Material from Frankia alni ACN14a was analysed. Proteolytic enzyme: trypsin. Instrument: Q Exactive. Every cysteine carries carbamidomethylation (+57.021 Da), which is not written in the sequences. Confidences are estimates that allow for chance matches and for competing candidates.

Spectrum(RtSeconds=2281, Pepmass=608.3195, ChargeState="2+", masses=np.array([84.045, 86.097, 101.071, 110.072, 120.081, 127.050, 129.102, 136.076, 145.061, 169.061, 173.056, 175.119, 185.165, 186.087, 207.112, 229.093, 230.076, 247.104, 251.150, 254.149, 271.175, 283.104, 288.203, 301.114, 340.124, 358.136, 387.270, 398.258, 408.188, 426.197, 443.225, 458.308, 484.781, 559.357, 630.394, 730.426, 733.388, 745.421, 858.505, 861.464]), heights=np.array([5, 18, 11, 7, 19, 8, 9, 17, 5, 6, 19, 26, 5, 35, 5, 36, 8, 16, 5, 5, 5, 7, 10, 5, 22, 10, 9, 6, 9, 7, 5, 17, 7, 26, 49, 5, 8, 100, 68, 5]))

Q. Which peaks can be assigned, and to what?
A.
84.045: imm Q-NH3
86.097: imm L/I
101.071: imm Q
145.061: a2
173.056: b2
175.119: y1
186.087: internal-GQ
230.076: b3
271.175: y2-NH3
288.203: y2
301.114: internal-DGQ
340.124: b4-H2O
358.136: b4
387.270: y3
458.308: y4
484.781: y9-H2O^2
559.357: y5
630.394: y6
745.421: y7
858.505: y8

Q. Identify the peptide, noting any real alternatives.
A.
1. GDGQLDATAVIR [firm]

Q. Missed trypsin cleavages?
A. Zero.

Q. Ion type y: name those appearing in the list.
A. y1, y2, y3, y4, y5, y6, y7 and y8.